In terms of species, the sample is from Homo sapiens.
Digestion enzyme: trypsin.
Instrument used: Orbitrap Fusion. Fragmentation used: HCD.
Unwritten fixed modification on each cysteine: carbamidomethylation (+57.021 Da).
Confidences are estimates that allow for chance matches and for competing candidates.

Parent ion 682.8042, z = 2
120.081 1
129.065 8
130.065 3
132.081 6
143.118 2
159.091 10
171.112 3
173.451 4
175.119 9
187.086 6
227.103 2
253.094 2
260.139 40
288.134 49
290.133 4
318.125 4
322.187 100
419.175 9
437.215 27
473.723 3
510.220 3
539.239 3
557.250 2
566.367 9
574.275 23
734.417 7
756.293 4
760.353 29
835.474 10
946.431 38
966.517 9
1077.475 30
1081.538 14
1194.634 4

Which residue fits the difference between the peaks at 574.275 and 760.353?
Delta = 186.078; match: tryptophan (W) (residue mass 186.079).

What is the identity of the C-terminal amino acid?
Arginine (R).

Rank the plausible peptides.
- TWMWWHN(+0.98)FR (99%)

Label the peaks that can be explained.
y1 +R = 175.119 | y2 +F = 322.187 | y3 +N(+0.98) = 437.215 | y4 +H = 574.275 | y5 +W = 760.353 | y6 +W = 946.431 | y6²⁺ = 473.723 | y7 +M = 1077.475 | y7²⁺ = 539.239 | b2 +TW = 288.134 | b3 +M = 419.175 | y4-NH3 = 557.250 | a2 = 260.139 | internal HN(+0.98) = 253.094 | internal WM-CO = 290.133 | internal WM = 318.125 | immonium F = 120.081 | immonium W = 159.091

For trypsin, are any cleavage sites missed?
No missed cleavages.

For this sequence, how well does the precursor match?
The m/z should be 682.8033 in theory, so the error is +1.3 ppm.

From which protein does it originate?
Protein arginine N-methyltransferase 5 (PRMT5, O14744), residues 185 to 193.

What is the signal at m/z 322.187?
The signal at m/z 322.187 is annotated y2: the last 2 residues (FR), charge 1+.